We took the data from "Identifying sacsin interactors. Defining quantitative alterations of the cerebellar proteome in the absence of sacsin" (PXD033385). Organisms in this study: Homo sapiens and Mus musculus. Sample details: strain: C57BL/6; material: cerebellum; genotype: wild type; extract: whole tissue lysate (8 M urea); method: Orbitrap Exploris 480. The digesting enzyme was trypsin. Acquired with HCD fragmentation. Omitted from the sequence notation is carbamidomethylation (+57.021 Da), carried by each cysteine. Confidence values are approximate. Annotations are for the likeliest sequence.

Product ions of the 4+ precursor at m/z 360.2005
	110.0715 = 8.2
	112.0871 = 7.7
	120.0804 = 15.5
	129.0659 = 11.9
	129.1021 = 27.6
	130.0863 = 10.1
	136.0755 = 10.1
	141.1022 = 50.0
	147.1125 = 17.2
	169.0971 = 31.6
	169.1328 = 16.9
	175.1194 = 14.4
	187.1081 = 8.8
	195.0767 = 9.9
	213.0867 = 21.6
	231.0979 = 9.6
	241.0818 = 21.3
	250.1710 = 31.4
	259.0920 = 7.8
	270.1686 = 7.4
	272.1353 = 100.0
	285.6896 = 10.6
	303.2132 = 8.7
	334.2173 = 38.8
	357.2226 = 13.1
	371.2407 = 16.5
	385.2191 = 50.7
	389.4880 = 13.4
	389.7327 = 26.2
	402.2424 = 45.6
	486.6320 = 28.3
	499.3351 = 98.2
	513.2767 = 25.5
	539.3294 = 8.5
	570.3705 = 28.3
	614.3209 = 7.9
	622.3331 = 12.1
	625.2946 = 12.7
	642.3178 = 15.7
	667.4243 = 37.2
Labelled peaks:
  147.1125 y1+
  303.2132 y2+
  499.3351 y4+
  250.1710 y4++
  570.3705 y5+
  285.6896 y5++
  667.4243 y6+
  334.2173 y6++
  272.1353 b2+
  385.2191 b3+
  513.2767 b4+
  642.3178 b5+
  129.1021 y1-H2O+
  130.0863 y1-NH3+
  389.7327 y7-H2O++
  625.2946 b5-NH3+
  357.2226 a3+
  614.3209 a5+
  141.1022 internal PA-CO
  169.0971 internal PA
  231.0979 internal EE-CO
  241.0818 internal EE-H2O
  259.0920 internal EE
  112.0871 imm R-NH3
Candidate: RDLQEEPAPVRK
Certainty: 0.99
Molecular formula: C61H104N20O20
Error: -0.5 ppm
Intensity explained: 73%
Bond coverage: 9 of 11
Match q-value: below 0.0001
Neutral mass: 1436.773 Da
Residues the ladder does not order: R1-D2, P9-V10